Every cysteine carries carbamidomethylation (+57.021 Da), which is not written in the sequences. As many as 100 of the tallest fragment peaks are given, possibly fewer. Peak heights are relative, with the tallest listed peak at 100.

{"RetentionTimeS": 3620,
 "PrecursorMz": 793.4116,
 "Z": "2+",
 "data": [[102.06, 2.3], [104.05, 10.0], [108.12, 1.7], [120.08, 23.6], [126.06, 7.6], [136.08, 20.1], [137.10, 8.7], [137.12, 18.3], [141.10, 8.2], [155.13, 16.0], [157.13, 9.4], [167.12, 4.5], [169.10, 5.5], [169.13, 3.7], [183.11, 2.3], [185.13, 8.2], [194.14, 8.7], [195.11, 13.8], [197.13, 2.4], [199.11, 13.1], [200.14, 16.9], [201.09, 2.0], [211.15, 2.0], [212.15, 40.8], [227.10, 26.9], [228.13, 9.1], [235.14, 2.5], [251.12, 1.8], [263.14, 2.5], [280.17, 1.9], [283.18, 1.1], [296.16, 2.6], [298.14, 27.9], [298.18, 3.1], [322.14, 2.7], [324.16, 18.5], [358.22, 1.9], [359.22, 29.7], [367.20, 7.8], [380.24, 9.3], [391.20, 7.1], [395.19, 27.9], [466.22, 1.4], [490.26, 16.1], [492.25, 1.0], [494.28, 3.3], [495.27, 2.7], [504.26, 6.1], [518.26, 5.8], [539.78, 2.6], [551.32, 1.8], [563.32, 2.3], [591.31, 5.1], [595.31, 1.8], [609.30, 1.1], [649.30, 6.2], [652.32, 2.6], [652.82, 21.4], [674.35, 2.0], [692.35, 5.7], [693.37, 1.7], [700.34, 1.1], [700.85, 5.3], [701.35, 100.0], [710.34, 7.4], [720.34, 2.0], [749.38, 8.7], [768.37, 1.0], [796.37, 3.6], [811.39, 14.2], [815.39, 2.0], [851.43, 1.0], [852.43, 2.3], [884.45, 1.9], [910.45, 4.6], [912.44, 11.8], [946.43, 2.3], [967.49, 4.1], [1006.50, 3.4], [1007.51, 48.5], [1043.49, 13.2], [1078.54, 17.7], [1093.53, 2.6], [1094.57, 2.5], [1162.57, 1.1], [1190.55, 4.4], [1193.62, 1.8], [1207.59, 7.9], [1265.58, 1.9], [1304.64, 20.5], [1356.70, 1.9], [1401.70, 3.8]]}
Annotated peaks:
- 155.13: y1
- 212.15: y2
- 359.22: y3
- 490.26: y4
- 710.34: y6
- 811.39: y7
- 910.45: y8
- 1007.51: y9
- 504.26: y9^2
- 1078.54: y10
- 539.78: y10^2
- 1207.59: y11
- 1304.64: y12
- 652.82: y12^2
- 1401.70: y13
- 701.35: y13^2
- 185.13: b2
- 137.12: y1-18
- 194.14: y2-18
- 692.35: y13-18^2
- 167.12: b2-18
- 157.13: a2
- 141.10: int(AP-28)
- 169.10: int(AP)
- 169.13: int(PV-28)
- 195.11: int(PP)
- 197.13: int(PV)
- 199.11: int(PE-28)
- 201.09: int(EA)
- 227.10: int(PE)
- 280.17: int(PVT-18)
- 298.14: int(PEA)
- 298.18: int(PVT)
- 322.14: int(TGY)
- 324.16: int(PPE)
- 395.19: int(APPE)
- 518.26: int(PVTGY)
- 591.31: int(PPEAPV)
- 595.31: int(PEAPVT)
- 649.30: int(PVTGYM)
- 102.06: immonium E
- 104.05: immonium M
- 120.08: immonium F
- 136.08: immonium Y
What it could be:
1) IAPPEAPVTGYMFGK[Label:13C(6)15N(2)] - 0.99
Modified residues: a heavy SILAC label on K15
Chemical formula: C68[13C]6H112N14[15N]2O20S
Calculated monoisotopic mass: 1584.8102 Da
Backbone bonds with an ion: 12 of 14
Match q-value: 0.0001
Order not fixed by the main ion series: I1-A2, G10-Y11

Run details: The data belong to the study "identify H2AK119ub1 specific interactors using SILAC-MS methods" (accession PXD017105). Species: Homo sapiens. The peptides come from proteins digested with trypsin. Instrument: Q Exactive, HCD.